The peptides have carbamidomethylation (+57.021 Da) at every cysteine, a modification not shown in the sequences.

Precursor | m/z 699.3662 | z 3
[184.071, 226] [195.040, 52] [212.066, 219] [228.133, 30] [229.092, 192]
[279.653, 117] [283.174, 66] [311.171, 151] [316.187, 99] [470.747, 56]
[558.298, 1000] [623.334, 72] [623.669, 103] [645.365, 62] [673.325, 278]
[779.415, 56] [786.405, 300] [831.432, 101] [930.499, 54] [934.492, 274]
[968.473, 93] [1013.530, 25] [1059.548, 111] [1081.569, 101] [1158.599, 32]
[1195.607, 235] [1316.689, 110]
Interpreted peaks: y(5) 645.365, y(7) 831.432, y(8) 930.499, y(9) 1059.548, y(10) 1158.599, y(12) 1316.689, y(14) 2+ 779.415, y(18) 2+ 934.492, y(18) 3+ 623.334, b(2) 229.092, b(2)-NH3 212.066, int(PGGV) 311.171, y(18) 3+ iso1 623.669
Likeliest peptide: NNPGGVLQSAVEVADHFLTK
Confidence in the match: 0.90
Modified residues: none | Calculated mass: 2095.0698 Da | Error: +3.3 ppm | Matched intensity: 36% | Bond coverage: 8 of 19 | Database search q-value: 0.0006 | Protein match: Carboxy-terminal-processing protease (ctpA, Q88CX2) | Position in protein: 247-266 | Observed mass: 2095.077 Da | Stretches of unproven order: P3-V6, L7-Q8, S9-A10, A14-D15, H16-K20

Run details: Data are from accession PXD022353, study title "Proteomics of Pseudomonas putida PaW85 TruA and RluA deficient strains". Species: Pseudomonas putida KT2440. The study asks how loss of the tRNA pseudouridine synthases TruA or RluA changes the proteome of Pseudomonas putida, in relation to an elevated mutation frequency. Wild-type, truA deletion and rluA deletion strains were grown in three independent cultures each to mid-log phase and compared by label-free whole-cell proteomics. The sample: strain: PaW85 (KT2440 isogenic); material: whole cells; genotype: truA deletion; medium: M9 glucose + casamino acids; time: mid-log phase. Digestion protease: trypsin. MS/MS acquired on LTQ Orbitrap XL.